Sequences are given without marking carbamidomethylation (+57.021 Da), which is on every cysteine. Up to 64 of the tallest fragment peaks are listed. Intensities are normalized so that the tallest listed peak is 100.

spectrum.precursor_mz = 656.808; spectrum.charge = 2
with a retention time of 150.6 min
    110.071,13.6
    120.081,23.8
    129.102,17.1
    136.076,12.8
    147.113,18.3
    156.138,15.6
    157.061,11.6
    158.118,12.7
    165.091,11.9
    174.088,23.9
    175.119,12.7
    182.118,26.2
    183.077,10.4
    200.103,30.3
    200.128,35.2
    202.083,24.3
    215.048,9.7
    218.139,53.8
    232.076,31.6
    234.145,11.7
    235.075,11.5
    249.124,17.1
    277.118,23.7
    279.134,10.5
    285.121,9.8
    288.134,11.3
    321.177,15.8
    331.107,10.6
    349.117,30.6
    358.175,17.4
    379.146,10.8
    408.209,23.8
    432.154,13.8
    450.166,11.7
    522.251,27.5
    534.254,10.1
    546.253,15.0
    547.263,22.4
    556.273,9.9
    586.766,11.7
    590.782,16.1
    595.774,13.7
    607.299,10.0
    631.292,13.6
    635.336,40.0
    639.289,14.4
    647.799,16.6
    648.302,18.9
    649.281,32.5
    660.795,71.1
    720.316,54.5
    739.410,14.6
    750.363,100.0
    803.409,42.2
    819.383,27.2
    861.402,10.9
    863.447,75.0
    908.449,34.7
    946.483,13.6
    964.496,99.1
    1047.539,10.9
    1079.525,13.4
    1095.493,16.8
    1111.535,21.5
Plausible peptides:
  NSM[+15.9949]TLDLNSSSK: confident
Elemental formula: C51H89N15O23S | Calculated monoisotopic mass: 1311.5976 Da | Matched intensity: 46% | Cleavages seen: 10 of 11 | Order not fixed by the main ion series: N1-S2
Peaks accounted for: 129.10 y1-18, 147.11 y1, 174.09 a2, 202.08 b2, 234.15 y2, 235.08 int. SM[+15.9949], 285.12 b3-64, 321.18 y3, 331.11 b3-18, 349.12 b3, 408.21 y4, 432.15 b4-18, 450.17 b4, 522.25 y5, 547.26 y10-18^2, 556.27 y10^2, 590.78 y11-18^2, 635.34 y6, 647.80 parent-18^2, 648.30 parent-18^2+i, 750.36 y7, 863.45 y8, 946.48 y9-18, 964.50 y9, 1047.54 y10-64, 1111.54 y10

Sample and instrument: Sample organism: Homo sapiens. Recorded for this sample: extract: multidrug inhibitor bead kinase enrichment; method: 2 m monolithic silica-C18 column, Q Exactive. Peptides were produced with trypsin as the protease. Precursors were fragmented using HCD.